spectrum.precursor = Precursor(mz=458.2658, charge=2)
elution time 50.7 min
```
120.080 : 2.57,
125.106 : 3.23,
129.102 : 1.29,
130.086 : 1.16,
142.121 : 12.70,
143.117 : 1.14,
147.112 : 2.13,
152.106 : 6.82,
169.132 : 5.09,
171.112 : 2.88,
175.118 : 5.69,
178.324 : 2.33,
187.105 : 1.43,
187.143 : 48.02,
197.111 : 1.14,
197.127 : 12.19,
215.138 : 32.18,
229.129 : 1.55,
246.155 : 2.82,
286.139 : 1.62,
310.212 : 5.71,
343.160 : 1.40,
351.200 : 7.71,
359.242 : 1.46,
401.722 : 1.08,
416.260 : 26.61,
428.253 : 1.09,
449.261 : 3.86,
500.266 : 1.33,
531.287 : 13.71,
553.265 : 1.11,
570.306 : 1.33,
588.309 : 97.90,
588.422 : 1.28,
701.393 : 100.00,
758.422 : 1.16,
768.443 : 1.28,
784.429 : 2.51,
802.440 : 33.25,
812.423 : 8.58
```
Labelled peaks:
mz,ion
143.117,int. IG-CO
171.112,int. IG
175.118,y1
187.143,a2
197.127,b2-H2O
215.138,b2
229.129,y2-NH3
246.155,y2
286.139,int. IGD
310.212,b3-H2O
343.160,int. IGDG
351.200,y7^2+
359.242,y3
401.722,y8^2+
416.260,y4
449.261,prec-H2O^2+
500.266,b5
531.287,y5
588.309,y6
701.393,y7
784.429,y8-H2O
802.440,y8
Rank 1: LTIGDGIAR (confidence 99%)
Modified residues: none | Molecular formula: C39H70N12O13 | Monoisotopic mass: 914.5185 Da | Mass error: -1.6 ppm | Cleavages seen: 8 of 8 | Termini: one end was not made by the enzyme

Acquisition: Species listed for the study: Yarrowia lipolytica and Rhodotorula toruloides. Sample details: strain: IFO0880; material: cells; method: label-free data-dependent acquisition, Orbitrap Fusion Lumos. Proteolysis was carried out with trypsin. Acquired with HCD fragmentation.